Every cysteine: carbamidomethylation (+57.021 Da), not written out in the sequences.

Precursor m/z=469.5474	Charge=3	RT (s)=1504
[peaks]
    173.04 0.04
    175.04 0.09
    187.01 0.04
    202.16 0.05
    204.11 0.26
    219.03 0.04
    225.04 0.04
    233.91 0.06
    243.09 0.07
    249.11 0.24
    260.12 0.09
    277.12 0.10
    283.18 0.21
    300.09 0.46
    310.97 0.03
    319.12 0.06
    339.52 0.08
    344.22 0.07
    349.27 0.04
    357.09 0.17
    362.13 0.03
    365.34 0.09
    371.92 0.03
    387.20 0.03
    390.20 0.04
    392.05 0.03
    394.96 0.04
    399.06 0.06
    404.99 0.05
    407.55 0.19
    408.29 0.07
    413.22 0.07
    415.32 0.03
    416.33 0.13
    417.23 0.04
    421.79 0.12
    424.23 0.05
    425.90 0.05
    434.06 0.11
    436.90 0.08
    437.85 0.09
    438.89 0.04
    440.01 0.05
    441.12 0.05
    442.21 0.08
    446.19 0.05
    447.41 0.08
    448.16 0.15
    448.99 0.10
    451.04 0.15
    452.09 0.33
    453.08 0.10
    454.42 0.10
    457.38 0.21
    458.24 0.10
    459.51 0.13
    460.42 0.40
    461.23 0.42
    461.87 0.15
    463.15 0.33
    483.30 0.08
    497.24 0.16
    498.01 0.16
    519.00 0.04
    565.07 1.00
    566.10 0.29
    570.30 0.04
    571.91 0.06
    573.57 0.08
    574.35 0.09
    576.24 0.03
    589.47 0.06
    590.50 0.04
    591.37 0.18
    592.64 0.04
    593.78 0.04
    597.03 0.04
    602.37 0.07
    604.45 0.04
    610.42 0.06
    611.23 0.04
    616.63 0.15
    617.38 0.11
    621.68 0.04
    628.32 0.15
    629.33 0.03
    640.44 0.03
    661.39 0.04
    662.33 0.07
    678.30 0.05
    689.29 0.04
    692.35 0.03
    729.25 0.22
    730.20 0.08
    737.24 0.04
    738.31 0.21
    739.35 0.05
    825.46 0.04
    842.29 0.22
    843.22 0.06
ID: M[Oxidation]EHEGEIVFDGK [99%]
Modifications: oxidation on M1
Elemental formula: C60H91N15O22S
Mass error: +1.4 ppm
Explained intensity: 27%
Backbone bonds with an ion: 6 of 11
Protein: Apolipoprotein B-100 (Apob, E9Q414)
Residues: 2831-2842
Organism: Mus musculus
Interpreted peaks:
204.11,y2
249.11,a2
277.12,b2
283.18,y5^2+
319.12,y3
365.34,b6^2+
421.79,b7^2+
448.16,y4-18
497.24,y9^2+
565.07,y5
678.30,y6
729.25,b6
730.20,b6 iso1
842.29,b7
843.22,b7 iso1

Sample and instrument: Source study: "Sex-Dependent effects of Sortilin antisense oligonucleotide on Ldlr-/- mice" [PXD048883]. Material from Mus musculus was analysed. Recorded for this sample: material: aortic arch; genotype: Ldlr knockout; medium: high-fat diet; time: 15 weeks of treatment; treatment: control antisense oligonucleotide (ASO-CT). Peptides were produced with trypsin as the protease. Instrument: Orbitrap Fusion Lumos (fragmentation by CID). Low-resolution MS/MS; allow 0.5 m/z on fragment masses.